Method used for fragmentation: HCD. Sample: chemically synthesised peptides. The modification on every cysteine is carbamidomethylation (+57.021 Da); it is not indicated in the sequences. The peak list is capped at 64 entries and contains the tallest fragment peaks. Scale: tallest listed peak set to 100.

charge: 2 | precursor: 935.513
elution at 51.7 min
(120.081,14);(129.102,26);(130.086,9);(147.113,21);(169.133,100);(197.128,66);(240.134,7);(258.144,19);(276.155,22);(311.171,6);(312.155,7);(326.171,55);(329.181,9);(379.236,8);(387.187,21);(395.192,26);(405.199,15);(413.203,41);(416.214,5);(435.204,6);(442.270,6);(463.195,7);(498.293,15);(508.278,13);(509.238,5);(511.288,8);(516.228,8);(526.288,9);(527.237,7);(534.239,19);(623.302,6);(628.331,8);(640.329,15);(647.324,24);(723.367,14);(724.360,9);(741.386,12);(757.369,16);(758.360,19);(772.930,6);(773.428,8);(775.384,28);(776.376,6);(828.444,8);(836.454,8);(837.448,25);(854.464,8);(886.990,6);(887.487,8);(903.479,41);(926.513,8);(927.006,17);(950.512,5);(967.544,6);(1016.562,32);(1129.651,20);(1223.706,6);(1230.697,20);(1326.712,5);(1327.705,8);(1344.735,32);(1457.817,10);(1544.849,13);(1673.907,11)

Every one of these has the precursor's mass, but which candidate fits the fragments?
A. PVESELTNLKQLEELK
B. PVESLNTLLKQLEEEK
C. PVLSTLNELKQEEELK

Answer: B

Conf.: 99%
Identified fragments: y1-H2O at 129.10, y1-NH3 at 130.09, y1 at 147.11, a2 at 169.13, b2 at 197.13, y2-H2O at 258.14, y2 at 276.16, int. LNT-H2O at 311.17, b3 at 326.17, int. LNT at 329.18, y3-H2O at 387.19, b4-H2O at 395.19, y3 at 405.20, b4 at 413.20, int. SLNT at 416.21, a5 at 498.29, b5-H2O at 508.28, y4-H2O at 516.23, b5 at 526.29, y4 at 534.24, b6-NH3 at 623.30, b6 at 640.33, y5 at 647.32, b7-H2O at 723.37, y6-H2O at 757.37, y6-NH3 at 758.36, y13^2 at 772.93, y13^2 iso1 at 773.43, y6 at 775.38, y14-H2O^2 at 828.44, b8-H2O at 836.45, y14^2 at 837.45, b8 at 854.46, y15^2 at 886.99, y15^2 iso1 at 887.49, y7 at 903.48, prec-H2O^2 at 926.51, prec-NH3^2 at 927.01, b9-NH3 at 950.51, b9 at 967.54, y8 at 1016.56, y9 at 1129.65, b11 at 1223.71, y10 at 1230.70, y11-NH3 at 1327.71, y11 at 1344.74, y12 at 1457.82, y13 at 1544.85, y14 at 1673.91